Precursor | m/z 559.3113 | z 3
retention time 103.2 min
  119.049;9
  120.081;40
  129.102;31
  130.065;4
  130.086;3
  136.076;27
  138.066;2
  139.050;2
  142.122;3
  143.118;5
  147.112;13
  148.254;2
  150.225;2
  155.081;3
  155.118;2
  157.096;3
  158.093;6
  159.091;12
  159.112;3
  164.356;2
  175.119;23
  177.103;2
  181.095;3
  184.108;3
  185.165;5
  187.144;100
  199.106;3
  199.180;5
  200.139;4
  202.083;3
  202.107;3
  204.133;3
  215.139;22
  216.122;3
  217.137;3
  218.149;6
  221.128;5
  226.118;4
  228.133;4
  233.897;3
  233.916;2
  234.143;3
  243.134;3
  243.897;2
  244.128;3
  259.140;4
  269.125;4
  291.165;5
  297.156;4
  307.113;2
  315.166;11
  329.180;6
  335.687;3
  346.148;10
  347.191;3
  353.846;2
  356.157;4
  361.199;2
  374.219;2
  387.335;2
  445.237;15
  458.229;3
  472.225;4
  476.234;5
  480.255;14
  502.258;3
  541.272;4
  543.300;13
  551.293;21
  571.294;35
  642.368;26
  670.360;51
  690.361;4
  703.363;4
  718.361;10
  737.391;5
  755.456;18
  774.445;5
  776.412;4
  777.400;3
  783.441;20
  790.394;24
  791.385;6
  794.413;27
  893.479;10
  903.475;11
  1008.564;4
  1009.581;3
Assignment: [Carbamidomethyl]-RGGGSVVIVGSVAGFTR 55% / another sequence or form 45%
Precursor neutral mass: 1674.912 Da
Peak labels:
m/z 120.081: F immonium
m/z 158.093: y1-17
m/z 175.119: y1
m/z 202.083: internal GGS
m/z 226.118: internal GSV-18
m/z 228.133: internal VAG
m/z 244.128: internal GSV
m/z 259.140: y2-17
m/z 315.166: internal GSVA
m/z 335.687: b7(2+)
m/z 472.225: b5
m/z 480.255: y4
m/z 543.300: a6
m/z 551.293: y5
m/z 571.294: b6
m/z 642.368: a7
m/z 670.360: b7
m/z 737.391: y7
m/z 783.441: b8
m/z 794.413: y8
m/z 893.479: y9
m/z 1008.564: b11-18

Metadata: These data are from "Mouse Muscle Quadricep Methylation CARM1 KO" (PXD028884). Organism of origin: Mus musculus. The sample: material: quadriceps muscle; genotype: CARM1 muscle knockout; extract: monomethyl arginine immunoaffinity enrichment. Cleavage enzyme: trypsin. Run on Q Exactive HF, fragmented with HCD.